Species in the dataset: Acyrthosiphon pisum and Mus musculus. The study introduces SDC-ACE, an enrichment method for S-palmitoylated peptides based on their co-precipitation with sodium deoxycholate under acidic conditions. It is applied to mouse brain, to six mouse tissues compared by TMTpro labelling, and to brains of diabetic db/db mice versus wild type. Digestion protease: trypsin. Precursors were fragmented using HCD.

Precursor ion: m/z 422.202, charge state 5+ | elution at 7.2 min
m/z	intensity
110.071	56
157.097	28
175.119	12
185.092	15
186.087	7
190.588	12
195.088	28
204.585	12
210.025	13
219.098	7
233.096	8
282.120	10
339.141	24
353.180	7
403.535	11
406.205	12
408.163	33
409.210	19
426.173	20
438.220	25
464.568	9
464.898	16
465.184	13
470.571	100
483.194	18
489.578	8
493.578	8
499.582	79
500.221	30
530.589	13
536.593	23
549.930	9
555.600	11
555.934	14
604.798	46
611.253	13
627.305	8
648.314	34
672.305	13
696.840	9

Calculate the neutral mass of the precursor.
2105.974 Da, found by subtracting 1.00728 from the m/z and multiplying the difference by 5.

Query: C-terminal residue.
R = arginine.

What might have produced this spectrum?
HGSGSGQSPSPSRGRHESGSR
Conf.: 99%
Lower-ranked matches: none found

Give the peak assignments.
y1 at 175.119, y4 at 406.205, y6 at 672.305, y11 3+ at 409.210, y12 3+ at 438.220, y13 3+ at 470.571, y14 3+ at 499.582, b2 at 195.088, b3 at 282.120, b4 at 339.141, b5 at 426.173, b6 at 483.194, b7 at 611.253, y11-NH3 2+ at 604.798, y12-NH3 2+ at 648.314, y13-NH3 2+ at 696.840, b5-H2O at 408.163, b5-H2O 2+ at 204.585, b6-H2O at 465.184, b6-H2O 2+ at 233.096, internal SP-CO at 157.097, internal SP at 185.092, internal GQ at 186.087, imm. H at 110.071

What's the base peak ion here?
That peak, m/z 470.571, is y13 3+: the last 13 residues (PSPSRGRHESGSR), charge 3+.

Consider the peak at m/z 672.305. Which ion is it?
Ion y6 is the peak at m/z 672.305: the last 6 residues (HESGSR), charge 1+.

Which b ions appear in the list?
b2, b3, b4, b5, b6 and b7.

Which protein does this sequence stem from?
Hornerin (HRNR, Q86YZ3, Homo sapiens), residues 533 to 553.